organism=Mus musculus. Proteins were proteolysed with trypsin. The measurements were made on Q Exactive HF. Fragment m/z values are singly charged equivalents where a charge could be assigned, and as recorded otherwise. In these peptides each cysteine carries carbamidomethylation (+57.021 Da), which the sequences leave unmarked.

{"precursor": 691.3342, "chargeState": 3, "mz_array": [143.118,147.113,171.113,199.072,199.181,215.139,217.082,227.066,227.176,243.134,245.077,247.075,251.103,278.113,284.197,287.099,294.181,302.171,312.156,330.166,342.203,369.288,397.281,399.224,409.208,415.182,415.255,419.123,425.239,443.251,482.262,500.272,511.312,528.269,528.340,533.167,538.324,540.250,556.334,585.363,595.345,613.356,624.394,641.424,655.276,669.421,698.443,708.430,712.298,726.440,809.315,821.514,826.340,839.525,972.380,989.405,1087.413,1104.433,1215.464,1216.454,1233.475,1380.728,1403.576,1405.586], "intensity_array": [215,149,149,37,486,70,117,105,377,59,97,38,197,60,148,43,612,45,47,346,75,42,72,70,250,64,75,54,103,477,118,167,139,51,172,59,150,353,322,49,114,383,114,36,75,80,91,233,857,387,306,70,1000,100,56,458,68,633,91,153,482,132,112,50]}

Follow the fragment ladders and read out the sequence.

Converting the precursor at m/z 691.3342 (3+) to neutral mass gives 2070.981 Da.

y ions in order from the C-terminus, measured from water plus a proton (19.018):
y1 147.113: +128.095 = K
y2 294.181: +147.068 = F
y3 409.208: +115.027 = D
y4 540.250: +131.042 = M
y5 655.276: +115.026 = D
y6 712.298: +57.022 = G
y7 826.340: +114.042 = N
y8 989.405: +163.065 = Y
y9 1104.433: +115.028 = D
y10 1233.475: +129.042 = E
y12 1403.576: +170.101 = a gap (could be A + V, or G + L/I, in either order)
From the end of the y ladder to the whole peptide (MH+): 668.41 = a gap, left open

b series, read from the N-terminus, beginning at a proton (1.007):
b2 227.176: +226.169 = perhaps L/I + L/I
b4 443.251: +216.075 = a gap (could be D + T, or E + S, in either order)
b5 556.334: +113.083 = L/I
b6 669.421: +113.087 = L/I
b7 726.440: +57.019 = G
b8 839.525: +113.085 = L/I

Partial sequence: <gap 226.169><gap 216.075>LLGLEDYNGDMDFK. L is written for L/I.

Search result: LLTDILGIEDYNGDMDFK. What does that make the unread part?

The gap of 226.169 is LL, calculated 226.168.
The gap of 216.075 is TD, calculated 216.075.
Whole peptide: calculated 2070.982 Da, measured 2070.981.

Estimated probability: 99%
Explained peaks:
147.11	y1 +K
294.18	y2 +F
409.21	y3 +D
540.25	y4 +M
655.28	y5 +D
712.30	y6 +G
826.34	y7 +N
989.41	y8 +Y
1104.43	y9 +D
1233.48	y10 +E
1403.58	y12 +GI
227.18	b2 +LL
443.25	b4 +TD
556.33	b5 +I
669.42	b6 +L
726.44	b7 +G
839.53	b8 +I
809.32	y7-17
972.38	y8-17
1087.41	y9-17
1215.46	y10-18
1216.45	y10-17
425.24	b4-18
538.32	b5-18
708.43	b7-18
821.51	b8-18
199.18	a2
415.26	a4
528.34	a5
641.42	a6
698.44	a7
143.12	int(LG-28)
171.11	int(LG)
199.07	int(TD-18)
215.14	int(LT)
217.08	int(TD)
227.07	int(ED-18)
243.13	int(IE)
245.08	int(ED)
247.08	int(DM)
278.11	int(YN)
284.20	int(ILG)
287.10	int(NGD)
312.16	int(LTD-18)
330.17	int(LTD)
342.20	int(DIL)
397.28	int(ILGI)
399.22	int(DILG)
415.18	int(GIED)
419.12	int(GDMD)